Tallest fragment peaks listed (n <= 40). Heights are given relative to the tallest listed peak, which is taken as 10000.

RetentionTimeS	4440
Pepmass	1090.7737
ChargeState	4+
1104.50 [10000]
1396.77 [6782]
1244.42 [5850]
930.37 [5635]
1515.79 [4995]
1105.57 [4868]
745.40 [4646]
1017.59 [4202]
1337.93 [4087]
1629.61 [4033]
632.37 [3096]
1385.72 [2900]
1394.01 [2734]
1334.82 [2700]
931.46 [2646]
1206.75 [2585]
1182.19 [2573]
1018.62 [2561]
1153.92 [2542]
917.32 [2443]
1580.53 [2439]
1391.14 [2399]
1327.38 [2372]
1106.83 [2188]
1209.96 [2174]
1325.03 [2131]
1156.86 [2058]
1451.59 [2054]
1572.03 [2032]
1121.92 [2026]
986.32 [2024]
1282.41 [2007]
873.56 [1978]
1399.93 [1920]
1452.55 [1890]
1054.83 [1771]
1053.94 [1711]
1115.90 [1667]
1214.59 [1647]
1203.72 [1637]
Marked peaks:
632.37,y(5)
745.40,y(6) +L
873.56,y(7) +Q
930.37,y(8) +G
1017.59,y(9) +S
1104.50,y(10) +S
1203.72,y(11) +V
1156.86,b(21)++
1394.01,b(25)++
1451.59,b(26)++ +D
931.46,y(8) M+1
1018.62,y(9) M+1
1105.57,y(10) M+1
Potential peptides:
- SC[+57.0215]ILNGTVLLDM[+15.9949]HANTIEEIADM[+15.9949]VLDQQVSSGQLNEDVR (45%)
- SC[+57.0215]ILNGTVLLDM[+15.9949]HANTLEEIADM[+15.9949]VLDQQVSSGQLNEDVR (45%)
The sequence fits with Ile and with Leu.

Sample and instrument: The study's record names Mus musculus and Rattus norvegicus. The sample: material: brain membrane fraction; treatment: affinity purification with anti-TAFA2; method: Orbitrap Elite, CID top10. Digestion protease: trypsin. For these spectra the fragmentation method was CID. Expect fragment mass errors of up to 0.5 m/z.